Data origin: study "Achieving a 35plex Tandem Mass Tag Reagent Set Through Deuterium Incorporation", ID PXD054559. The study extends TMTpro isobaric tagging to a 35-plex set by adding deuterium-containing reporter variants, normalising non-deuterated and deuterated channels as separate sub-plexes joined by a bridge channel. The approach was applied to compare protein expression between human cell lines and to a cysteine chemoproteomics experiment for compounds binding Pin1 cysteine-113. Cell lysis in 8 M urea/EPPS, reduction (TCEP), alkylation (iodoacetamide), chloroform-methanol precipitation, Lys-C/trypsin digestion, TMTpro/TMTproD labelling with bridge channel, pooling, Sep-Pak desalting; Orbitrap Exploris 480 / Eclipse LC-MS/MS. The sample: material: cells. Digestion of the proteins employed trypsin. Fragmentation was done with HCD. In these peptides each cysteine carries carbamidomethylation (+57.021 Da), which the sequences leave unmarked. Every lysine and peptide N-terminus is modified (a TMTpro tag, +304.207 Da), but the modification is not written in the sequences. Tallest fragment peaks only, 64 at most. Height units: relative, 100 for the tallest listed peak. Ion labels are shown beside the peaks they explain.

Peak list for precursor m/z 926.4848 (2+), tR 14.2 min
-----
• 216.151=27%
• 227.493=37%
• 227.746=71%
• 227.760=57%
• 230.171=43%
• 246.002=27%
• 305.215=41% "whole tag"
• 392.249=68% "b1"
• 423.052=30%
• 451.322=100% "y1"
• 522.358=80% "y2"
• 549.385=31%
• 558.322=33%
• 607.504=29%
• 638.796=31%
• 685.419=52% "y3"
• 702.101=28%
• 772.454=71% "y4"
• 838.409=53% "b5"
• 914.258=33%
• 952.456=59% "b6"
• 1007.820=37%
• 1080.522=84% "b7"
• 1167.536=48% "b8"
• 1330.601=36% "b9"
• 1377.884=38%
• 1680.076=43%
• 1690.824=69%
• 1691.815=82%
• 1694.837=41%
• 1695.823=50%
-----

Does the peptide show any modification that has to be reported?
No, nothing to report.

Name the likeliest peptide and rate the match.
SESTENQSYAK
P(correct): 99%

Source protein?
Erbin (ERBIN, Q96RT1), residues 1013 to 1023.

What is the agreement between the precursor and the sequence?
The m/z calculates to 926.4826, so the error is +2.3 ppm.